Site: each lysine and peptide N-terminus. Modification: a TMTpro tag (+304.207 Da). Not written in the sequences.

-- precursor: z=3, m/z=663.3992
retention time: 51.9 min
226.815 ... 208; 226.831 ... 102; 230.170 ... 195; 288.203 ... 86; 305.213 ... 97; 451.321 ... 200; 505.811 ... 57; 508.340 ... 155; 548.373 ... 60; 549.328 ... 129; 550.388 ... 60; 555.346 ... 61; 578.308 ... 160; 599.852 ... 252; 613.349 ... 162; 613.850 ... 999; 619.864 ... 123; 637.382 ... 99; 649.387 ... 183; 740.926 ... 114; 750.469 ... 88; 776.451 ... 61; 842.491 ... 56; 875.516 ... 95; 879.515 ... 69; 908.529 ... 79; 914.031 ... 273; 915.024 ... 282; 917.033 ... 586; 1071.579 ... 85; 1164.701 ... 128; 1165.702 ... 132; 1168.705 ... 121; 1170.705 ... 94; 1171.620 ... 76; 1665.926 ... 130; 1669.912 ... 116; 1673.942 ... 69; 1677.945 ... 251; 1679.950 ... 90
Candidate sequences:
1. TGDKVELEGK, probability 0.99
Modified residues: only the fixed ones
Elemental formula: C69[13C]21H153N15[15N]6O27
Theoretical neutral mass: 1987.1771 Da
Error: -0.7 ppm
Intensity explained: 19%
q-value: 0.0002
Precursor neutral mass: 1987.176 Da
Residues the ladder does not order: T1-D3
Matched peaks: y1 at 451.321; b3 at 578.308; y2 at 508.340; b6++ at 619.864; b8++ at 740.926; y3 at 637.382; whole tag at 305.213; y4 at 750.469; y5 at 879.515; b5++ at 555.346; b4++ at 505.811

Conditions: Proteins were subjected to digestion with trypsin. Instrument: Orbitrap Fusion Lumos.